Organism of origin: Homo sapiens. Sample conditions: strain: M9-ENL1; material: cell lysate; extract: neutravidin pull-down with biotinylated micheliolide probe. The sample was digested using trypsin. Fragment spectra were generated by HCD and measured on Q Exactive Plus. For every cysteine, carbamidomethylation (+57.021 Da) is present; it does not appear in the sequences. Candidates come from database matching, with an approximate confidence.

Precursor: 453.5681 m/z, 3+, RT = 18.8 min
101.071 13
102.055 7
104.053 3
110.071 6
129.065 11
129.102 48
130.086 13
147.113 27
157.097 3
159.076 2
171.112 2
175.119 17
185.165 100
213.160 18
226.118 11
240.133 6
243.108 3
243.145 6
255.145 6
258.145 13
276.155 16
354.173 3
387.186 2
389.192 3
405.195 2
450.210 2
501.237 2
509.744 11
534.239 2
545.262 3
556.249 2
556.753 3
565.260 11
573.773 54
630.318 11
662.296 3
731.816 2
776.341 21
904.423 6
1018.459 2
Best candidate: VIGANKNQEEEK
Match confidence: near certain
Mass error: -0.9 ppm | Matched intensity: 83% | Bonds covered: 10 of 11 | Observed mass: 1357.682 Da
Fragment annotation:
- y1, 147.11
- y2, 276.16
- y3, 405.20
- y4, 534.24
- y5, 662.30
- y6, 776.34
- y8 2+, 509.74
- y9 2+, 545.26
- y10 2+, 573.77
- y11 2+, 630.32
- b2, 213.16
- y1-H2O, 129.10
- y1-NH3, 130.09
- y2-H2O, 258.15
- y3-H2O, 387.19
- y10-NH3 2+, 565.26
- a2, 185.17
- internal GA, 129.07
- internal IG, 171.11
- internal NQ, 243.11
- internal NK, 243.15
- imm. Q, 101.07
- imm. E, 102.06